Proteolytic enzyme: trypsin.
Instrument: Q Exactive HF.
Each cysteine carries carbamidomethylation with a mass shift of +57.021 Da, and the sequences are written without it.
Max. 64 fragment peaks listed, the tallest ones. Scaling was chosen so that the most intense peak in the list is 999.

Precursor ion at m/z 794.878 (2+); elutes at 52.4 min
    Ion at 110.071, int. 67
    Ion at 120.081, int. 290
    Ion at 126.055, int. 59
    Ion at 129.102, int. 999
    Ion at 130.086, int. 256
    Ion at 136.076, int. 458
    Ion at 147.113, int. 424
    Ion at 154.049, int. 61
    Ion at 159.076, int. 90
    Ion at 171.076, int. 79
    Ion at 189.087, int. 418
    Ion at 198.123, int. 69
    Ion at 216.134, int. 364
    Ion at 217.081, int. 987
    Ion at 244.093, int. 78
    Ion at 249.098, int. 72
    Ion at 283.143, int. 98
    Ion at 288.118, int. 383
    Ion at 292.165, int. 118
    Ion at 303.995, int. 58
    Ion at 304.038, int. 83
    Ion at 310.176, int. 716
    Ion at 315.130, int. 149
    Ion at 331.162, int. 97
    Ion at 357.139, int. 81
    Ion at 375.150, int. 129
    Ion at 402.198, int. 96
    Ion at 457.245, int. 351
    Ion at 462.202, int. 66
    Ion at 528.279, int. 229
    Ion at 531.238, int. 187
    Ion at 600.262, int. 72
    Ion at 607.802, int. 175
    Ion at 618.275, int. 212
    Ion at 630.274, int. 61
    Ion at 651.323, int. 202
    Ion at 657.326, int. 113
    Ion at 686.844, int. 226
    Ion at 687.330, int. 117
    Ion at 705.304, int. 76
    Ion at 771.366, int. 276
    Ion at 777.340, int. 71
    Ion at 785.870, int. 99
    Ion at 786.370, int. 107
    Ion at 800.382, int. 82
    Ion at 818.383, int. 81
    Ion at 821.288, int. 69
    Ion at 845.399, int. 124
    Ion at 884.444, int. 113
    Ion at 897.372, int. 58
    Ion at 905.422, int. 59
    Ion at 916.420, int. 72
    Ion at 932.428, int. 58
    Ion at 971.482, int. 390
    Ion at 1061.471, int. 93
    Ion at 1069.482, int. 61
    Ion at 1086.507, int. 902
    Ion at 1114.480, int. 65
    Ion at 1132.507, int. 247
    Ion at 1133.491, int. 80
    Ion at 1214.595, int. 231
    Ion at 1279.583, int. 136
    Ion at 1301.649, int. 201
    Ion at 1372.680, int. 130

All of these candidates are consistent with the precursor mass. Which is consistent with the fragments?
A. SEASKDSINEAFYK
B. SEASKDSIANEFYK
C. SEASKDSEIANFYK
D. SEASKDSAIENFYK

A, which is SEASKDSINEAFYK.

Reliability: secure, 99%
Annotated peaks:
imm(F)	120.081
y1-H2O	129.102
y1-NH3	130.086
imm(Y)	136.076
y1	147.113
internal-AS	159.076
a2	189.087
internal-SK-H2O	198.123
internal-SK	216.134
b2	217.081
internal-NE	244.093
b3	288.118
y2-H2O	292.165
y2	310.176
internal-NEA	315.130
internal-SKD	331.162
b4-H2O	357.139
b4	375.150
internal-ASKD	402.198
y3	457.245
y4	528.279
b10 2+	531.238
b6-H2O	600.262
y10 2+	607.802
b6	618.275
y11 2+	651.323
y5	657.326
y12 2+	686.844
b7	705.304
y6	771.366
precursor-H2O 2+	785.870
precursor-NH3 2+	786.370
b8-H2O	800.382
b8	818.383
y7	884.444
b9	932.428
y8	971.482
b10	1061.471
y9-NH3	1069.482
y9	1086.507
b11	1132.507
y10	1214.595
b12	1279.583
y11	1301.649
y12	1372.680